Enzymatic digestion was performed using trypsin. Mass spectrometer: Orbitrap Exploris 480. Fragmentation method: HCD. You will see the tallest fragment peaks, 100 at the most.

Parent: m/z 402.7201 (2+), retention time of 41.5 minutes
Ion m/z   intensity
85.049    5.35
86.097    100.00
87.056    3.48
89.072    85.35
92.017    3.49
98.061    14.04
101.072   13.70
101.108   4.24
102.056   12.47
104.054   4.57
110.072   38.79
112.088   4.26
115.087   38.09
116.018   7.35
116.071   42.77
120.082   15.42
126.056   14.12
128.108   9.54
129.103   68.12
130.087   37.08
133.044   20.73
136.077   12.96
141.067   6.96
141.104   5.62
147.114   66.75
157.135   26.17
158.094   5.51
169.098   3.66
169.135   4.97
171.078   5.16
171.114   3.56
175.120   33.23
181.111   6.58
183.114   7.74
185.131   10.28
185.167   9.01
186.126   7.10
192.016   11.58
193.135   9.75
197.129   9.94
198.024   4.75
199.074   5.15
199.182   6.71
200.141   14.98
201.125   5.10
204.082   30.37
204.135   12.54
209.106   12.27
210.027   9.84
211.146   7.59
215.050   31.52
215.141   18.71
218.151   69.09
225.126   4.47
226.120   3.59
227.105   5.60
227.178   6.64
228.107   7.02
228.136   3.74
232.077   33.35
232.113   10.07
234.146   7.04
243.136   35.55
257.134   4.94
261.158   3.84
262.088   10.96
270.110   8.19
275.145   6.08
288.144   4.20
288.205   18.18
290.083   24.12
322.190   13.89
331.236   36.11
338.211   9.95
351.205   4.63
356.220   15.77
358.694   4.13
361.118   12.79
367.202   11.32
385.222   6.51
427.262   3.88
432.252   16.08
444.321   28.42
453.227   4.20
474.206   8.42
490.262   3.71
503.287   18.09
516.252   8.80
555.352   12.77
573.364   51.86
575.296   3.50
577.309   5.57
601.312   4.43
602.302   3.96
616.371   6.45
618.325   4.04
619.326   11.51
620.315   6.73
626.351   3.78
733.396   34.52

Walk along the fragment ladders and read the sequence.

Neutral precursor mass: 803.426 Da, from m/z 402.7201 at charge 2+.

y fragments, read from the C-terminus, starting with one water and one proton (19.018):
y1 147.114: +128.096 = K
y2 218.151: +71.037 = A
y3 331.236: +113.085 = L/I
y4 444.321: +113.085 = L/I
y5 573.364: +129.043 = E
y6 733.396: +160.032 = C(+57.02)
Delta (MH+ - last y): 71.04 = A

From the N-terminus, the b series, with one proton (1.007) as its origin:
b2 232.077: +231.070 = tentatively A + C(+57.02), order unknown
b3 361.118: +129.041 = E
b4 474.206: +113.088 = L/I
Step from the last b ion to MH+ less water: 312.22 = a mass that would fit R + R

The peptide that matches is AC[Carbamidomethyl]ELLAK, with a calculated mass of 803.421 Da. The steps do not tell L from I, so the letters chosen there are not shown by the ladders.

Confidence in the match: very strong, 99%
Fragment annotation: {"86.097": "imm L/I", "218.151": "y2", "129.103": "y1-H2O", "147.114": "y1", "573.364": "y5", "130.087": "y1-NH3", "331.236": "y3", "733.396": "y6", "232.077": "b2", "204.082": "a2", "444.321": "y4", "133.044": "imm C(cam)", "356.220": "internal-ELL", "200.141": "y2-H2O", "361.118": "b3", "555.352": "y5-H2O", "102.056": "imm E", "367.202": "y6++", "338.211": "internal-ELL-H2O", "516.252": "internal-C[Carbamidomethyl]ELL", "474.206": "b4", "201.125": "y2-NH3", "101.108": "imm K"}